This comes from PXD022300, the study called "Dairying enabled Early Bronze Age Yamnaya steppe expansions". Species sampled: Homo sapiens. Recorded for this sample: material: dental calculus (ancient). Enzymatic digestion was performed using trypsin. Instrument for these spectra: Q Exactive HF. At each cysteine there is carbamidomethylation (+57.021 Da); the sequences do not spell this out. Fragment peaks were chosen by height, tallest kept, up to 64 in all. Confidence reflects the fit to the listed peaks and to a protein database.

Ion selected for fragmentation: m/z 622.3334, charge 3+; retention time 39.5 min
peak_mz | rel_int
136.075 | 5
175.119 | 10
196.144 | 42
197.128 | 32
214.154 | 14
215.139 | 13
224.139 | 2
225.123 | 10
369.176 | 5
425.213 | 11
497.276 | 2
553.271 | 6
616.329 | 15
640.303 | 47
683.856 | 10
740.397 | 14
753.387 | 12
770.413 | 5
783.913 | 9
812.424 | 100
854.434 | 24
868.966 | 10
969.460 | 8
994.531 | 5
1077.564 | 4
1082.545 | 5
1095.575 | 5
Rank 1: QLGSLQRLN(+0.98)TLSQYSR (prob. 90%) / QLGSLQ(+0.98)RLNTLSQYSR (prob. 5%)
The site of the modification is ambiguous.
Molecular formula: C79H133N25O27; Theoretical neutral mass: 1863.9803 Da; Mass error: -1.0 ppm; Matched intensity: 88%; Protein: Ameloblastin (AMBN, Q9NP70); Taxon: Homo sapiens; Order taken from the database: Q6-R7, Y14-S15
Annotated peaks (top candidate): {"y1 +R": 175.119, "y3 +YS": 425.213, "y4 +Q": 553.271, "y5 +S": 640.303, "y6 +L": 753.387, "y7 +T": 854.434, "y8 +N(+0.98)": 969.460, "y9 +L": 1082.545, "y11^2 +QR": 683.856, "y12^2 +L": 740.397, "y13^2 +S": 783.913, "y14^2 +G": 812.424, "y15^2 +L": 868.966, "b2-H2O": 224.139, "b2-NH3": 225.123, "b4-NH3": 369.176, "b9-NH3": 994.531, "b9-H2O^2": 497.276, "b10-NH3": 1095.575, "a2": 214.154, "p-H2O^3": 616.329, "int TL-H2O": 197.128, "int TL": 215.139, "immonium Y": 136.075}